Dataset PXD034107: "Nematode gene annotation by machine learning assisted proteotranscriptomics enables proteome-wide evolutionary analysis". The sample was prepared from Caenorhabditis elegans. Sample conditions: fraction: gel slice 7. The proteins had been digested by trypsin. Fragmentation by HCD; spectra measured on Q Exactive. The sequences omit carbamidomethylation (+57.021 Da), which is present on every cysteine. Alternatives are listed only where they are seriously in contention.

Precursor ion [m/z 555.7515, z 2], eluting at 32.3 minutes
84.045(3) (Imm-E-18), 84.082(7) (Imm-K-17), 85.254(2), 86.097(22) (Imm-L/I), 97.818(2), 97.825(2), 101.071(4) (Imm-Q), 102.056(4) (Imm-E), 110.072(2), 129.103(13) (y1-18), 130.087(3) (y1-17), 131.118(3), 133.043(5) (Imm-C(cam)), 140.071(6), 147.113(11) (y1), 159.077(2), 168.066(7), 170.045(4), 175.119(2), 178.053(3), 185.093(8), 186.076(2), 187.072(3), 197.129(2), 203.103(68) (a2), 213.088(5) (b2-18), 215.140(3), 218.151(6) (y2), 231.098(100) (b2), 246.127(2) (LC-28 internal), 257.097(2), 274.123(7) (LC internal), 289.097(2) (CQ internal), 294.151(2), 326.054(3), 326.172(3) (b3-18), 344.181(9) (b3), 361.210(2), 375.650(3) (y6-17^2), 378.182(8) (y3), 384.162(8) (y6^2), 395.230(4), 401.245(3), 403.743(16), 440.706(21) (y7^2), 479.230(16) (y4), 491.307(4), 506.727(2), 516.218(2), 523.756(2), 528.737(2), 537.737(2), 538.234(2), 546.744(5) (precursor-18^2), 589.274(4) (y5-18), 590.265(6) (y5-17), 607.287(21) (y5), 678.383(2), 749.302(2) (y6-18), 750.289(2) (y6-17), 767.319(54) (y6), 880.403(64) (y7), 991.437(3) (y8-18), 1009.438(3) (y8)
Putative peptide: TELCQTCAK (0.99)
Molecular formula: C43H75N13O17S2 | Precursor error: +3.5 ppm | Protein: Pre-mRNA-splicing factor RBM22 (rbm-22, Q22412) | Neutral mass: 1109.488 Da | Residues whose order the peaks leave open: none